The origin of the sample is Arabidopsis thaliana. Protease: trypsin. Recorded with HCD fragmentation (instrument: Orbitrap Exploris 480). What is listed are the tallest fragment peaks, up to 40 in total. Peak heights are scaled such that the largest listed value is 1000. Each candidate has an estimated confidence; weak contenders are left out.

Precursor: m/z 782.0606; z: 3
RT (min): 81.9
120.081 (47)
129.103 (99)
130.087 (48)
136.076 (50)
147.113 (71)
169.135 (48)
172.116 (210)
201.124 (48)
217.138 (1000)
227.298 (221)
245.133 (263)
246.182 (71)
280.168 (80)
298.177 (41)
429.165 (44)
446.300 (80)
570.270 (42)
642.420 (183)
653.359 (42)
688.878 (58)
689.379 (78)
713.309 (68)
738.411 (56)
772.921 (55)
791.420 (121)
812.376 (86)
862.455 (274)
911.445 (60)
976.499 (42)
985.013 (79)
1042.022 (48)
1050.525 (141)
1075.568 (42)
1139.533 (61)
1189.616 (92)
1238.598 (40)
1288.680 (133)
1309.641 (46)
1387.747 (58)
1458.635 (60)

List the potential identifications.
1. MIMGSVSNHVVNNVAC(+45.99)PVTVVK 99%

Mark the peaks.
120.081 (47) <?>
129.103 (99) <y1-H2O>
130.087 (48) <y1-NH3>
136.076 (50) <?>
147.113 (71) <y1>
169.135 (48) <?>
172.116 (210) <?>
201.124 (48) <internal VT>
217.138 (1000) <a2>
227.298 (221) <?>
245.133 (263) <b2>
246.182 (71) <y2>
280.168 (80) <internal PVT-H2O>
298.177 (41) <internal PVT>
429.165 (44) <?>
446.300 (80) <y4>
570.270 (42) <?>
642.420 (183) <y6>
653.359 (42) <?>
688.878 (58) <?>
689.379 (78) <?>
713.309 (68) <?>
738.411 (56) <?>
772.921 (55) <?>
791.420 (121) <y7>
812.376 (86) <?>
862.455 (274) <y8>
911.445 (60) <?>
976.499 (42) <y19-NH3(2+)>
985.013 (79) <y19(2+)>
1042.022 (48) <y20-NH3(2+)>
1050.525 (141) <y20(2+)>
1075.568 (42) <y10>
1139.533 (61) <?>
1189.616 (92) <y11>
1238.598 (40) <?>
1288.680 (133) <y12>
1309.641 (46) <?>
1387.747 (58) <y13>
1458.635 (60) <?>

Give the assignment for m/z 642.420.
The peak at m/z 642.420 is assigned to y6, which represents the last 6 residues (PVTVVK), charge 1+.

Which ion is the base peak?
At m/z 217.138 the ion is a2, which denotes the first 2 residues (MI), charge 1+, minus CO.

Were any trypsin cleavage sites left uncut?
Zero missed sites.